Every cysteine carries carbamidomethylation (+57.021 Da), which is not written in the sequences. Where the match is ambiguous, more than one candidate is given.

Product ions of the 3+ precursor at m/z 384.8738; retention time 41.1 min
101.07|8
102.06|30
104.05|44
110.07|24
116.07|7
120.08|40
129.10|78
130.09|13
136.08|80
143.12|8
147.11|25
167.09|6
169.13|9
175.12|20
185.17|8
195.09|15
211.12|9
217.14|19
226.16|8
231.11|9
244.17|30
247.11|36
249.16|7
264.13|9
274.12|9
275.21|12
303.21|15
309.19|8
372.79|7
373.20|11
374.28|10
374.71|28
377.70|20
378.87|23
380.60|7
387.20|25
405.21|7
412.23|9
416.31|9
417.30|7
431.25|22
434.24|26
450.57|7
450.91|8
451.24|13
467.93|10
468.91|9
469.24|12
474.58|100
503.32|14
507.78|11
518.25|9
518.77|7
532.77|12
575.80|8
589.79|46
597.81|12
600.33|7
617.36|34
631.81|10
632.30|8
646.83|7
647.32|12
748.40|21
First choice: QYLMNEVKK
Probability: 99%
Molecular formula: C51H85N13O15S; Error: -1.1 ppm; Share of listed intensity explained: 44%; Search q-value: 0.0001; Measured neutral mass: 1151.600 Da
Peaks accounted for: Imm-Y at 136.08, y1-H2O at 129.10, Imm-M at 104.05, y5 at 617.36, Imm-E at 102.06, y6²⁺ at 374.71, b3-H2O at 387.20, y1 at 147.11, prec-H2O³⁺ at 378.87, y7²⁺ at 431.25, y6 at 748.40, y4 at 503.32, y1-NH3 at 130.09, y2 at 275.21, y3 at 374.28, b2-H2O at 274.12, a2 at 264.13, b4-H2O at 518.25, a1 at 101.07, y5²⁺ at 309.19, b3 at 405.21, y5-NH3 at 600.33

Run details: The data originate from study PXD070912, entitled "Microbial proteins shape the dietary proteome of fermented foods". The sample: material: tempeh; extract: SDS lysate, S-Trap tryptic peptides. The peptides come from proteins digested with trypsin. The measurements used Orbitrap Exploris 480 as the mass spectrometer and HCD for fragmentation.